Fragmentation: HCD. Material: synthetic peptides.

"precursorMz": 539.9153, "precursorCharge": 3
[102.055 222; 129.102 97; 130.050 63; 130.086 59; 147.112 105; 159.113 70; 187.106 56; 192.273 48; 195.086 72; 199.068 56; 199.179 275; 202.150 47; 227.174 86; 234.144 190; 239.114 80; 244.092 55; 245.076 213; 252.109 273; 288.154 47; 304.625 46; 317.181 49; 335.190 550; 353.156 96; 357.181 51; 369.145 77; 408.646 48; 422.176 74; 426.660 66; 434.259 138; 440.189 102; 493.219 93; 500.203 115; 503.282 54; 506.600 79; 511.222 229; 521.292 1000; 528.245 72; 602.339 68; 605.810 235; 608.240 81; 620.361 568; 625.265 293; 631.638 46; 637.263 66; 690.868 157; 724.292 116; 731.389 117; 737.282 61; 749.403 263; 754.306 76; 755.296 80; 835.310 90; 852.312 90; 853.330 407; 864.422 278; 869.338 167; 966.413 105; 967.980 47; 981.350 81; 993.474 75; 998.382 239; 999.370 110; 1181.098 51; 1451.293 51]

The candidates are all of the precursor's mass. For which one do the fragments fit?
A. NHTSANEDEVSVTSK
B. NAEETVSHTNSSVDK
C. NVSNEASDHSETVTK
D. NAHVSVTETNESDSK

Answer: A

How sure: 99%
Fragment annotation: 521.29 is y(5), 620.36 is y(6), 335.19 is y(3), 625.27 is b(6), 864.42 is y(8), 252.11 is b(2), 749.40 is y(7), 998.38 is b(9), 511.22 is b(5), 102.06 is imm E, 245.08 is int ED, 234.14 is y(2), 869.34 is b(8), 434.26 is y(4), 731.39 is y(7)-H2O, 147.11 is y(1), 440.19 is b(4), 129.10 is y(1)-H2O, 353.16 is b(3), 493.22 is b(5)-H2O, 852.31 is b(8)-NH3, 608.24 is b(6)-NH3, 981.35 is b(9)-NH3, 239.11 is int HT, 369.15 is b(7)-NH3++, 754.31 is b(7), 993.47 is y(9), 422.18 is b(4)-H2O, 159.11 is int VS-CO, 426.66 is b(8)-NH3++, 737.28 is b(7)-NH3, 130.09 is y(1)-NH3, 187.11 is int VS, 244.09 is int NE, 503.28 is y(5)-H2O, 317.18 is y(3)-H2O, 288.15 is int SVT, 304.63 is b(6)-NH3++